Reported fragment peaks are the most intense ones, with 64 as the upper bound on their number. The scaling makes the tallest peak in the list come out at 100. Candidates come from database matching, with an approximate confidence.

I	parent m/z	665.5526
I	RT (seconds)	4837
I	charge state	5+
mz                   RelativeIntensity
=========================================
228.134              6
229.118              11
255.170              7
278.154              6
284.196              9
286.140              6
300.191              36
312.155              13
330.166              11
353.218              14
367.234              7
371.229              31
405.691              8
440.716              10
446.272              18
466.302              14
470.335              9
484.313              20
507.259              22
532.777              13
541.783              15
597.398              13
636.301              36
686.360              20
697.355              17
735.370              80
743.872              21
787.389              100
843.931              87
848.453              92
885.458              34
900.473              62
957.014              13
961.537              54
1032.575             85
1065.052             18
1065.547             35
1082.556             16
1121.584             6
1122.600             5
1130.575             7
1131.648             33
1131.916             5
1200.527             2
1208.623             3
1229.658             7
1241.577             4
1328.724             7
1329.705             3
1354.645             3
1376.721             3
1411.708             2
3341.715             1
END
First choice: QVERANEALAIDTLLISDELFRHQDVATR (highly likely, 90%)
Elemental formula: C143H235N43O48 | Calculated monoisotopic mass: 3322.7270 Da | Share of listed intensity explained: 44% | Bond coverage: 10 of 28 | Source protein: Protein pelota homolog (Pelo, Q80X73) | Order taken from the database: Q1-V2, E3-A10, D12-T13, E19-D25, V26-R29
Assigned peaks:
228.134  b2
229.118  VE internal
286.140  DVA internal
312.155  IDT-18 internal
330.166  IDT internal
405.691  b7-17(2+)
440.716  b8-18(2+)
446.272  y4
532.777  b10-18(2+)
541.783  b10(2+)
686.360  y11(2+)
697.355  b13-18(2+)
743.872  y12(2+)
787.389  y13(2+)
843.931  y14(2+)
900.473  y15(2+)
957.014  y16(2+)
1065.052  y18(2+)
1065.547  y18(2+)+i
1082.556  b10
1121.584  y19(2+)
1411.708  b13
Probably mixed in: SLVALLVETQMK [z=2] - y2 278.154, b3 300.191, b4 371.229, b5 484.313, y4 507.259, b6 597.398, y5 636.301, y6 735.370, y7 848.453, y8 961.537, y9 1032.575, y10 1131.648

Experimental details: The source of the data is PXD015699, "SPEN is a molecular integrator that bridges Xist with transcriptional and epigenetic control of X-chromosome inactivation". Material from Mus musculus was analysed. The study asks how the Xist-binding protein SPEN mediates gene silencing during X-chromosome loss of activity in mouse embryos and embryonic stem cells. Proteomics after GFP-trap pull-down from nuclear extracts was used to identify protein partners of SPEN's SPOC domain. Sample conditions: material: nuclear extract; extract: GFP-trap immunoprecipitate. Digestion of the proteins employed trypsin. How were the spectra acquired? On Q Exactive HF-X, using HCD.